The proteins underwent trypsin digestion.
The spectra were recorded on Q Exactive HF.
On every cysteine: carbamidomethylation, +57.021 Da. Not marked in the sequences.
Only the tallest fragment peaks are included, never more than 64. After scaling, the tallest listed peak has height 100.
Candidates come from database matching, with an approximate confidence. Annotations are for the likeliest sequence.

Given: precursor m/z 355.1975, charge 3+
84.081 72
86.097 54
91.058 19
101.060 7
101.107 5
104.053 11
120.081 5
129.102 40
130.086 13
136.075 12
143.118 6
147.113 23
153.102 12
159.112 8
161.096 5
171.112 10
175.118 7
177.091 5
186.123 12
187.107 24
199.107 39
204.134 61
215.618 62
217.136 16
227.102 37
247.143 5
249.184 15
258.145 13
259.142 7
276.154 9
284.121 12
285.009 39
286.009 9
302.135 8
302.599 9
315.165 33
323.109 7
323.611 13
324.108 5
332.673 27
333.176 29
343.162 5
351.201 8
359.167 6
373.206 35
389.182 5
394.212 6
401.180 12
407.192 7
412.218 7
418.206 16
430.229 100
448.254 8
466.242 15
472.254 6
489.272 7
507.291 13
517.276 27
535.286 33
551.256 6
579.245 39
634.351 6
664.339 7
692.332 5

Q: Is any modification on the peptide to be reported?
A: None.

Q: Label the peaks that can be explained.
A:
| m/z | ion |
|---|---|
| 147.113 | y1 |
| 204.134 | y2 |
| 333.176 | y3 |
| 430.229 | y4 |
| 215.618 | y4++ |
| 258.145 | y8+++ |
| 448.254 | b4 |
| 535.286 | b5 |
| 634.351 | b6 |
| 129.102 | y1-H2O |
| 130.086 | y1-NH3 |
| 186.123 | y2-H2O |
| 187.107 | y2-NH3 |
| 315.165 | y3-H2O |
| 412.218 | y4-H2O |
| 517.276 | b5-H2O |
| 259.142 | b5-H2O++ |
| 101.107 | a1 |
| 507.291 | a5 |
| 284.121 | int(PEG) |
| 407.192 | int(YGVS) |
| 84.081 | imm K-NH3 |
| 136.075 | imm Y |

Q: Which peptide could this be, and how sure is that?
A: KYGVSVPEGK
Estimated probability: 0.99
Alternative assignments: -